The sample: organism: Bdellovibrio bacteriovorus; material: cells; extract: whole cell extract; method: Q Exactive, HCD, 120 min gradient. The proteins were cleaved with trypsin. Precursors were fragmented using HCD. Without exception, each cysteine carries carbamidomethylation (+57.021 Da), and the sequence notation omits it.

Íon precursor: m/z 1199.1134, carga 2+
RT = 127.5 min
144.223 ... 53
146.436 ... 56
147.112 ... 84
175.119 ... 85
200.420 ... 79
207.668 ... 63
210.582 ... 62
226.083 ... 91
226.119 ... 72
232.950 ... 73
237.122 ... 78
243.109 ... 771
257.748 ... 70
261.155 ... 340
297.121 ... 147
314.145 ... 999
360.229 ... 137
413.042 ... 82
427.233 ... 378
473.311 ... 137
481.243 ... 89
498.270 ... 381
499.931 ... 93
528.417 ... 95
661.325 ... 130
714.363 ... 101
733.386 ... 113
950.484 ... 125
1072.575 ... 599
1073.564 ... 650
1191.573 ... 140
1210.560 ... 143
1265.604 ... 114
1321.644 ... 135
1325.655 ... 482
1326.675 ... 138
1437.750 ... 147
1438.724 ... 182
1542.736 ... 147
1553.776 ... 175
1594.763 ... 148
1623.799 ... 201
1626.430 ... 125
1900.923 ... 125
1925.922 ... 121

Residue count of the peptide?
21 residues.

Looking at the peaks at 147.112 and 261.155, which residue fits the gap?
Observed difference: 114.043. Matching residue: asparagine (N). Residue mass: 114.043.

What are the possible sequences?
1. NQALAYLADLHDPEIMEIVNK [0.99]

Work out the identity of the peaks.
[(147.112, "y1"), (226.083, "b2-NH3"), (243.109, "b2"), (261.155, "y2"), (297.121, "b3-NH3"), (314.145, "b3"), (360.229, "y3"), (427.233, "b4"), (473.311, "y4"), (481.243, "b5-NH3"), (498.270, "b5"), (661.325, "b6"), (733.386, "y6"), (950.484, "y16 2+"), (1072.575, "y9"), (1073.564, "b10"), (1325.655, "b12"), (1437.750, "y12"), (1623.799, "y14")]

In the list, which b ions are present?
b2, b3, b4, b5, b6, b10 and b12.

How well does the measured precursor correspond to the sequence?
The m/z calculates to 1199.1096, so the error is +3.2 ppm.

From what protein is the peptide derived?
Aminopeptidase N (pepN, Q6MK88, Bdellovibrio bacteriovorus), residues 685 to 705.